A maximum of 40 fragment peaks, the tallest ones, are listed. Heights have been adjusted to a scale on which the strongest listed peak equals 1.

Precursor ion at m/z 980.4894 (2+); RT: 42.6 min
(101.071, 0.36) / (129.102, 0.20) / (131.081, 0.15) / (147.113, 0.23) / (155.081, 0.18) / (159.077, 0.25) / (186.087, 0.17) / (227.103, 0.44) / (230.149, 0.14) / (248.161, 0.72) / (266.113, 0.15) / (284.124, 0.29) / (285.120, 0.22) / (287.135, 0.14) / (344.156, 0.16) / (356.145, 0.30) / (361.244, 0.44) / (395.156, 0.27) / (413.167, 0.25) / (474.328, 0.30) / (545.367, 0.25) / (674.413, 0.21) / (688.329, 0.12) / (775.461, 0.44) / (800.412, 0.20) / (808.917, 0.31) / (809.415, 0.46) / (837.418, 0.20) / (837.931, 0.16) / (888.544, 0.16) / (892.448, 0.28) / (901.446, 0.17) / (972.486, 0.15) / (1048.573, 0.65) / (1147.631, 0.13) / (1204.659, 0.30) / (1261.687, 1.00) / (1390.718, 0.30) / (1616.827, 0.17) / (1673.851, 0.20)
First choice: SAQGPEEGGVC(cam)ITEALITK [99%]
Formula: C82H138N22O31S
Share of listed intensity explained: 92%
Residues the ladder does not order: S1-A2, P5-E6
What each peak is:
(101.071, 0.36) [imm. Q] / (129.102, 0.20) [y1-H2O] / (131.081, 0.15) [a2] / (147.113, 0.23) [y1] / (155.081, 0.18) [internal-GP] / (159.077, 0.25) [b2] / (186.087, 0.17) [internal-QG] / (227.103, 0.44) [internal-PE] / (230.149, 0.14) [y2-H2O] / (248.161, 0.72) [y2] / (266.113, 0.15) [internal-GPE-H2O] / (284.124, 0.29) [internal-GPE] / (285.120, 0.22) [none] / (287.135, 0.14) [b3] / (344.156, 0.16) [b4] / (356.145, 0.30) [internal-PEE] / (361.244, 0.44) [y3] / (395.156, 0.27) [none] / (413.167, 0.25) [internal-GPEE] / (474.328, 0.30) [y4] / (545.367, 0.25) [y5] / (674.413, 0.21) [y6] / (688.329, 0.12) [none] / (775.461, 0.44) [y7] / (800.412, 0.20) [y15-NH3 2+] / (808.917, 0.31) [y15 2+] / (809.415, 0.46) [y15 2+ iso1] / (837.418, 0.20) [y16 2+] / (837.931, 0.16) [none] / (888.544, 0.16) [y8] / (892.448, 0.28) [y17-H2O 2+] / (901.446, 0.17) [y17 2+] / (972.486, 0.15) [none] / (1048.573, 0.65) [y9] / (1147.631, 0.13) [y10] / (1204.659, 0.30) [y11] / (1261.687, 1.00) [y12] / (1390.718, 0.30) [y13] / (1616.827, 0.17) [y15] / (1673.851, 0.20) [y16]

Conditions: Experimental condition: run type: standard. Dissociation method: HCD. No biological sample was used; the peptides were synthesised.